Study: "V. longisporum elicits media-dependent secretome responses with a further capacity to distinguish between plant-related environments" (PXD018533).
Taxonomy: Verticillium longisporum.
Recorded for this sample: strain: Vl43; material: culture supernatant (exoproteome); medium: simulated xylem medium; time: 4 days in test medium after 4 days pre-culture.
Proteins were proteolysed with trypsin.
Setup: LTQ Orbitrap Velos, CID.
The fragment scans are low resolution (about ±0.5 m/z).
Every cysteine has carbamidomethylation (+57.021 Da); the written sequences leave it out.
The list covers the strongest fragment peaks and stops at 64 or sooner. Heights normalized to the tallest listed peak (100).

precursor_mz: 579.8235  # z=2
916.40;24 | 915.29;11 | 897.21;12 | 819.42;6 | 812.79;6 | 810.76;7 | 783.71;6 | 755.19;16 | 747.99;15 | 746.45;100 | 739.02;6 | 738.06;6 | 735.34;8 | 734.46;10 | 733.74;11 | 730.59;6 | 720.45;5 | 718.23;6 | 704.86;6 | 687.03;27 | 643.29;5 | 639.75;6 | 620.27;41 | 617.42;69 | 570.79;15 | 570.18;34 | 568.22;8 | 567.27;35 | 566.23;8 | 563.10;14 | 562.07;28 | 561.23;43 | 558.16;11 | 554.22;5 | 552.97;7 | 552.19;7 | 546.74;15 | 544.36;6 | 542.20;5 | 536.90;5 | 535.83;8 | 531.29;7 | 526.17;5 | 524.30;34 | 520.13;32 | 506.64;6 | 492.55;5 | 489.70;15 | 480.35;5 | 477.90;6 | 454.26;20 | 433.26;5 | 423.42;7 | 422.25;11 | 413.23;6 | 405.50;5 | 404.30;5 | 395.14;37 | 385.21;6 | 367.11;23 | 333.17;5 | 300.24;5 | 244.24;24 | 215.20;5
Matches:
1. ELGIEYPLPK	confident, 99%
Modifications: none
Monoisotopic mass: 1157.6332 Da
Precursor error: -0.7 ppm
Measured neutral mass: 1157.632 Da
Assignments:
* 215.20 = a2
* 244.24 = y2
* 300.24 = b3
* 385.21 = a4
* 395.14 = b4-H2O
* 413.23 = b4
* 454.26 = y4
* 524.30 = b5-H2O
* 542.20 = b5
* 570.79 = p-H2O 2+
* 617.42 = y5
* 746.45 = y6
* 915.29 = b8
* 916.40 = y8